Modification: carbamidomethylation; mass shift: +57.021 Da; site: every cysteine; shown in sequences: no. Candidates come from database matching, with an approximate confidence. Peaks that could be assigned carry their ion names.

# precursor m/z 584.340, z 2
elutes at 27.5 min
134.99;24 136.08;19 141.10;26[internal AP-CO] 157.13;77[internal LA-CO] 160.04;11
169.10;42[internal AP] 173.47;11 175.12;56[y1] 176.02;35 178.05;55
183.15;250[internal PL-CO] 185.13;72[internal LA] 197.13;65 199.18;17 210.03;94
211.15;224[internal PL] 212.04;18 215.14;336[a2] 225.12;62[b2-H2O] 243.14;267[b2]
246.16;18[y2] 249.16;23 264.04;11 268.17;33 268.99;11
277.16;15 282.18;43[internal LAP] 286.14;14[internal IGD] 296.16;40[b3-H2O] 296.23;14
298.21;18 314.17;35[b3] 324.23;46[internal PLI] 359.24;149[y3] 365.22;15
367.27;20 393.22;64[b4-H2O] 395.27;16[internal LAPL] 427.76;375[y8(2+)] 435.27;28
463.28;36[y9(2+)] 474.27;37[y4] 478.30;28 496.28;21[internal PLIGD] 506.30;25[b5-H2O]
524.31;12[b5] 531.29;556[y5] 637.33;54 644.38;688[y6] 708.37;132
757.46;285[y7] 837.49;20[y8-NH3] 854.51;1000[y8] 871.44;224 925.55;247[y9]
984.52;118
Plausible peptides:
#1 ELAPLIGDIAR, 99%
PTMs: none
Elemental formula: C52H90N14O16
Explained intensity: 82%
Bond coverage: 9 of 10
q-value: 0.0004
Source protein: Phosphoenolpyruvate carboxylase (ppcA, Q1PXR4)
Protein positions: 338-348
Precursor neutral mass: 1166.665 Da
Order taken from the database: E1-L2

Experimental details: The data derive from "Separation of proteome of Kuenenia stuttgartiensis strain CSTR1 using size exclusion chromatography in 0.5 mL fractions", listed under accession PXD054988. Source organism: Candidatus Kuenenia stuttgartensis. The sample: run type: fraction series; strain: CSTR1; material: cell extract; extract: size exclusion fraction F18 (0.5 mL); fraction: F18. Digestion was done with trypsin. Tandem mass spectra were obtained on Orbitrap Fusion by means of HCD fragmentation.